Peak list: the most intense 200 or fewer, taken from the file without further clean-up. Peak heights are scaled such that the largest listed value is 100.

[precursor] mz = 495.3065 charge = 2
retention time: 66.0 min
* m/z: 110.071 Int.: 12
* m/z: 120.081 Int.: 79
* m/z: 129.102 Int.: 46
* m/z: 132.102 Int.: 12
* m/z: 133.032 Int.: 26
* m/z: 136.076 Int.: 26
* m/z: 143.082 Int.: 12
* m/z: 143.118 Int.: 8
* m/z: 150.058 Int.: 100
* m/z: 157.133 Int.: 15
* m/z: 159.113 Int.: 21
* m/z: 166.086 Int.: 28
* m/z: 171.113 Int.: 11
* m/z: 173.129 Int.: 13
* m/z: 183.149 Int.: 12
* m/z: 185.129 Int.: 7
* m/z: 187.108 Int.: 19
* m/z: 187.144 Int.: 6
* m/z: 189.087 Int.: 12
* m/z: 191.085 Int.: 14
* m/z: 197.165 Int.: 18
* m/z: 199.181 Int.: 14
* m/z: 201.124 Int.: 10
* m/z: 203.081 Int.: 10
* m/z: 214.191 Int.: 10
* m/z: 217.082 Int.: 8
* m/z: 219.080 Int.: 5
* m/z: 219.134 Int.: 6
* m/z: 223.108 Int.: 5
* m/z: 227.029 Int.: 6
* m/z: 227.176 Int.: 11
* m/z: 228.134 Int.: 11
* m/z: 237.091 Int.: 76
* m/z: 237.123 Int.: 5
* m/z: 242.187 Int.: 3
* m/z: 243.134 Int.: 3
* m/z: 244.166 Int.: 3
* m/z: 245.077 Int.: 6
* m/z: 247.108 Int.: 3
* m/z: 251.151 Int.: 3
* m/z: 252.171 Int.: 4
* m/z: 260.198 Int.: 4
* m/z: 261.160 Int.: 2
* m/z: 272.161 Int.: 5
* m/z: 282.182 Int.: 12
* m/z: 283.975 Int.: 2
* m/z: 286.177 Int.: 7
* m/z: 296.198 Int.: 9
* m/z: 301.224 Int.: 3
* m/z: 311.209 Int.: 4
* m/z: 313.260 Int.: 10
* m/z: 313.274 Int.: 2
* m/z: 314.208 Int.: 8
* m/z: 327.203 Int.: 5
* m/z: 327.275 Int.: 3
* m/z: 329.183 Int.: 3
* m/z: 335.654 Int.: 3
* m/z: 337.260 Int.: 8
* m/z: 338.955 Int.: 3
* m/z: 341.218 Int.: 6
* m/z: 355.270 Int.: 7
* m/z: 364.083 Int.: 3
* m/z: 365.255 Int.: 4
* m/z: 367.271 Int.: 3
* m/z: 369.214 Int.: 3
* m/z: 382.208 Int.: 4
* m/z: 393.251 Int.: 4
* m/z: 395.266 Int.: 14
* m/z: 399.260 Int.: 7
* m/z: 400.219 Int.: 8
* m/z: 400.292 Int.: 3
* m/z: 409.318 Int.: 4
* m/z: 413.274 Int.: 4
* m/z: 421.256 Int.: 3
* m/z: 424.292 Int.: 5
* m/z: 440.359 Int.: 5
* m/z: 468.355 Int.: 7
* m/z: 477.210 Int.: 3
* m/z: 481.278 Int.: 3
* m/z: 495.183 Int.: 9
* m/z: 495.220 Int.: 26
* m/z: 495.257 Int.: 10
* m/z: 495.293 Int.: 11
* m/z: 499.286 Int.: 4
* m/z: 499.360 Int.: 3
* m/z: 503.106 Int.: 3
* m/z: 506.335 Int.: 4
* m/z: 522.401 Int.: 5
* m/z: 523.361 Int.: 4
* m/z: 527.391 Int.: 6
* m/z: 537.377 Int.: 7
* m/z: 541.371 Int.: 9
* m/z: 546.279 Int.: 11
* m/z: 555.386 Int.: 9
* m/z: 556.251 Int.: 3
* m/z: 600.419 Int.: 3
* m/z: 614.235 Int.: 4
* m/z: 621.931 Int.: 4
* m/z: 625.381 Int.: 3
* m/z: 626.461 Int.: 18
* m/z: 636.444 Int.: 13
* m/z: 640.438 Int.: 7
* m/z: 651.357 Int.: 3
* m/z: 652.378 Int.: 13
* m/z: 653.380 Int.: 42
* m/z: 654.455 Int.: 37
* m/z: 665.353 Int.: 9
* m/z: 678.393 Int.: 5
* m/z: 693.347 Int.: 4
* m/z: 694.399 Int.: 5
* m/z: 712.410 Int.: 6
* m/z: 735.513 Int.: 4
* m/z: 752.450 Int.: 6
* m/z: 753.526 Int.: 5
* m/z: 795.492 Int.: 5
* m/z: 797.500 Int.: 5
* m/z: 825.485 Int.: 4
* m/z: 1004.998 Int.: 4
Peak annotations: 150.058 y1, 237.091 y2, 654.455 b6, 626.461 a6, 636.444 b6-H2O, 214.191 a2, 555.386 b5, 296.198 internal-LLS-H2O, 337.260 b3-H2O, 314.208 internal-LLS, 355.270 b3, 399.260 internal-LSVV, 537.377 b5-H2O, 468.355 b4, 286.177 internal-SVV, 527.391 a5, 440.359 a4, 219.080 y2-H2O, 753.526 b7, 735.513 b7-H2O, 413.274 internal-LLSV, 327.275 a3, 242.187 b2
ID: KILLSVVSM (near certain)
Theoretical neutral mass: 988.5991 Da
Error: -0.6 ppm
Explained intensity: 29%
Bond coverage: 7 of 8
Measured neutral mass: 988.598 Da
Residues whose order the peaks leave open: K1-I2

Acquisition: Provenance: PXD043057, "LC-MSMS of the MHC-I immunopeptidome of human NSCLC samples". The material is from Homo sapiens. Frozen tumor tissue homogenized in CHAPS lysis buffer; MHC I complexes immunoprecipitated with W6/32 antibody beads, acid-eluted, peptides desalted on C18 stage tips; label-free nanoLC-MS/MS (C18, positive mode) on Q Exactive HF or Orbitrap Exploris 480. The sample: material: lung tumor tissue; clinical group: non-small cell lung carcinoma; extract: MHC class I immunoprecipitation (W6/32), eluted peptides. Undigested sample; no protease applied.